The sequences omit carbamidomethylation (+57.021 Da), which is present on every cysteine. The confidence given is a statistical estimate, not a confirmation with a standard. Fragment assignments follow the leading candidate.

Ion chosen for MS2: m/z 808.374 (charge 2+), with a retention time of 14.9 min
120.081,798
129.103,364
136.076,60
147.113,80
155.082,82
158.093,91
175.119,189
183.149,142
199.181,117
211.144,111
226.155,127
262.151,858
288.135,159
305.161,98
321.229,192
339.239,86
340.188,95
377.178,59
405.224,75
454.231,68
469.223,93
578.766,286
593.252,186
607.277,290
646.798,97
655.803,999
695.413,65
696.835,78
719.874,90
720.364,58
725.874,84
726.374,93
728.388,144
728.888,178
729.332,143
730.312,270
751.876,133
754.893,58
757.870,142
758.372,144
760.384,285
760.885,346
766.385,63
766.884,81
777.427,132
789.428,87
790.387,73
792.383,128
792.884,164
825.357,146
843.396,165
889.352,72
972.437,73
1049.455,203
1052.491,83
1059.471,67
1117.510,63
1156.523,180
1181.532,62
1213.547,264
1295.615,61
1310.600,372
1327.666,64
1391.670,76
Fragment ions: immonium F (120.081); int(PG) (155.082); y1-NH3 (158.093); y1 (175.119); y2 (262.151); b3-H2O (288.135); y3 (377.178); y10++ (578.766); y5 (593.252); y11++ (607.277); y12-H2O++ (646.798); y12++ (655.803); y13++ (729.332); y6 (730.312); y7 (843.396); y8 (972.437); y9 (1059.471); y10 (1156.523); y11 (1213.547); y12 (1310.600)
Suggested sequence: ASFPGPSELHSEDSR, almost certain
Modified residues: none | Elemental formula: C68H102N20O26 | Explained intensity: 52% | Bonds covered: 12 of 14 | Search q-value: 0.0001 | Neutral mass: 1614.733 Da

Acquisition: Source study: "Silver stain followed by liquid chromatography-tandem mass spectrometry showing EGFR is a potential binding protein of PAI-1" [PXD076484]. The origin of the sample is Homo sapiens. Sample conditions: strain: Panc-1; material: pancreatic ductal adenocarcinoma cells; treatment: pull-down with bait Flag-PAI-1; extract: anti-Flag immunoprecipitate. The digestion used trypsin. Mass spectrometer Q Exactive Plus, fragmentation HCD.